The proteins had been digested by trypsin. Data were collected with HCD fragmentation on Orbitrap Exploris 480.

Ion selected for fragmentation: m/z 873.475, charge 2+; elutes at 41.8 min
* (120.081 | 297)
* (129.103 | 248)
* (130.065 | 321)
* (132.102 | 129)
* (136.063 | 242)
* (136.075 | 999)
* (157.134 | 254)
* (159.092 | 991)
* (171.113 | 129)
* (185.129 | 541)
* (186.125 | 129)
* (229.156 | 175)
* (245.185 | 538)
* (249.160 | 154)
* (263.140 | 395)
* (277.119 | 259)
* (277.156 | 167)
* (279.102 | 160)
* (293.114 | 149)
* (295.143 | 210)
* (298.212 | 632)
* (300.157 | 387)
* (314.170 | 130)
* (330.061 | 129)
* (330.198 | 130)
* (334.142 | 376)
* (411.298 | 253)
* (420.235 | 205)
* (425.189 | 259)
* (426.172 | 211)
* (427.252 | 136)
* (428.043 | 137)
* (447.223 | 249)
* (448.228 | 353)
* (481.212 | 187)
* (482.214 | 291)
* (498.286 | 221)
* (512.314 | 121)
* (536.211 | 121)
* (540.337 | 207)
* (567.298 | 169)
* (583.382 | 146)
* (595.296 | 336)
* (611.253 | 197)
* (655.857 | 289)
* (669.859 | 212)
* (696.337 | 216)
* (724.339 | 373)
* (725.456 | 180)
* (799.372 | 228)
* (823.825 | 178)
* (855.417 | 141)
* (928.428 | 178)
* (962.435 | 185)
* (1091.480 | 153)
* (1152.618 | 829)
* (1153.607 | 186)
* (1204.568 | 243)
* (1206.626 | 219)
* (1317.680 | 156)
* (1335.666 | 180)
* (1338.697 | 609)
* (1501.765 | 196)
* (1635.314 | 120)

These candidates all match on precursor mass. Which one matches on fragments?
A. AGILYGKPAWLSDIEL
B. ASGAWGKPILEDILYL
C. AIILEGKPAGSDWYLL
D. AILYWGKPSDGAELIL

Choice C (AIILEGKPAGSDWYLL). Matched b and y ion counts: 1 for A, 3 for B, 13 for C and 5 for D.

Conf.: 99%
What each peak is: y1 at 132.102, Y immonium at 136.075, a2 at 157.134, W immonium at 159.092, b2 at 185.129, int. GK at 186.125, y2 at 245.185, int. YL-CO at 249.160, int. YL at 277.156, b3 at 298.212, int. LEG at 300.157, b4 at 411.298, b5 at 540.337, y11-NH3++ at 595.296, b13++ at 669.859, b7 at 725.456, b12 at 1152.618, y11 at 1206.626, y12 at 1335.666, b13 at 1338.697, b14 at 1501.765